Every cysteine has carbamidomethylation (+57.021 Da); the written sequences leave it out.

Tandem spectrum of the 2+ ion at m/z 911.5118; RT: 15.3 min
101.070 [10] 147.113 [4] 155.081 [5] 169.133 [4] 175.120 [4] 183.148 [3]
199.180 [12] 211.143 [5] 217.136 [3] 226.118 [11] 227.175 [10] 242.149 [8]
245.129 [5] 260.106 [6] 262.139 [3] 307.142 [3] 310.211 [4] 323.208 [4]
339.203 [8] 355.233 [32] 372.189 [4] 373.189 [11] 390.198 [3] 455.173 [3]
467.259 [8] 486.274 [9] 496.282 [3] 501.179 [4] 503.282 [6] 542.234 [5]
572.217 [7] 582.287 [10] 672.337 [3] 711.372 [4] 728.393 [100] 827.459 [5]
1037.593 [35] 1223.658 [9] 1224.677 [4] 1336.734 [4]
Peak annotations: 101.070 = imm(Q) | 147.113 = y1+ | 183.148 = internal PL-CO | 199.180 = a2+ | 211.143 = internal PL | 217.136 = internal ML-CO | 226.118 = internal PQ | 227.175 = b2+ | 242.149 = internal IQ | 245.129 = internal ML | 260.106 = internal QM | 262.139 = y2+ | 310.211 = internal PLV | 339.203 = internal PQL | 355.233 = b3+ | 372.189 = y3-H2O+ | 373.189 = internal IQM | 390.198 = y3+ | 467.259 = internal PQLQ | 486.274 = b4+ | 503.282 = y4+ | 582.287 = internal PQLQD | 711.372 = y6-NH3+ | 728.393 = y6+ | 827.459 = y7+ | 1037.593 = y9+ | 1223.658 = y11+ | 1336.734 = y12+
Peptide: LIQMLGEPLVPQLQDK, probability 99%
Chemical formula: C82H140N20O24S; Precursor mass error: +1.1 ppm; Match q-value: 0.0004; Precursor neutral mass: 1821.009 Da; Residues the ladder does not order: G6-E7, P8-L9, P11-Q12

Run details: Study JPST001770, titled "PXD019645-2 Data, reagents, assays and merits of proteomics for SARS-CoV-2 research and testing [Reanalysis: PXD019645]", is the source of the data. Digestion enzyme: trypsin. Instrument of acquisition: Orbitrap Fusion Lumos.